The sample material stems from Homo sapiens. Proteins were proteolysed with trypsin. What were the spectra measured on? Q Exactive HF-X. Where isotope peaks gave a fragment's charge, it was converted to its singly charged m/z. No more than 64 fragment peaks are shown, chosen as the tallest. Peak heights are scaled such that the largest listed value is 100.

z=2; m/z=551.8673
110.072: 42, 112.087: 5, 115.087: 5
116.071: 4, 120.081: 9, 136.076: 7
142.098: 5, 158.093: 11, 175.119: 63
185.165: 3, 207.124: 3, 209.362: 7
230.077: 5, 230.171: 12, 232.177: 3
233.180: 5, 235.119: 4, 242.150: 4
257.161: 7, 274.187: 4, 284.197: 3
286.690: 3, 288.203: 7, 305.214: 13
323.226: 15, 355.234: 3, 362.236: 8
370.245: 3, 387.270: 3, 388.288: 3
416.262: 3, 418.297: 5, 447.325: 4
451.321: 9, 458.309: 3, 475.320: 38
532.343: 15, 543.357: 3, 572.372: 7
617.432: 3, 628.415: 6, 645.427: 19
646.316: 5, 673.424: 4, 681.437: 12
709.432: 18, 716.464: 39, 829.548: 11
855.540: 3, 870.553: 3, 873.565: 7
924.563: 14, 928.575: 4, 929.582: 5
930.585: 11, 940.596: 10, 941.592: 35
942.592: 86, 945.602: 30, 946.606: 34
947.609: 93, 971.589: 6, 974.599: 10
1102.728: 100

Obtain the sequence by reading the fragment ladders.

The precursor's neutral mass is 1101.720 Da, given m/z 551.8673 and charge 2+.

The y series is read from the C-terminus and starts from water plus a proton (19.018):
y1 175.119: +156.101 = R
y2 274.187: +99.068 = V
y3 387.270: +113.083 = L/I
y4 458.309: +71.039 = A
y6 628.415: +170.106 = a gap consistent with A + V, or G + L/I
Mass difference, last y ion to MH+: 474.31 = a gap consistent with A + V, or G + L/I, after taking off the terminal +304.21

b ions, from the N-terminus, starting at a proton (1.007):
b1 362.236: +361.229 = G with the terminal +304.21
b2 475.320: +113.084 = L/I
b3 532.343: +57.023 = G
b4 645.427: +113.084 = L/I
b5 716.464: +71.037 = A
b6 829.548: +113.084 = L/I
Mass difference, last b ion to MH+ minus H2O: 255.17 = a gap consistent with R + V

The spectrum is assigned to [+304.2071]-GIGLAIVR, calculated mass 1101.719 Da. These steps cannot tell L from I.

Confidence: 99%
Interpreted peaks: y1 = 175.119 | y2 = 274.187 | y3 = 387.270 | y4 = 458.309 | y6 = 628.415 | b1 = 362.236 | b2 = 475.320 | b3 = 532.343 | b4 = 645.427 | b5 = 716.464 | b6 = 829.548 | y1-NH3 = 158.093 | y2-NH3 = 257.161 | y3-NH3 = 370.245 | a2 = 447.325 | a4 = 617.432 | p-NH3^2+ = 543.357 | p = 1102.728 | int. GLA = 242.150 | int. IGL = 284.197 | int. IGLA = 355.234 | imm R-NH3 = 112.087 | tag ion = 305.214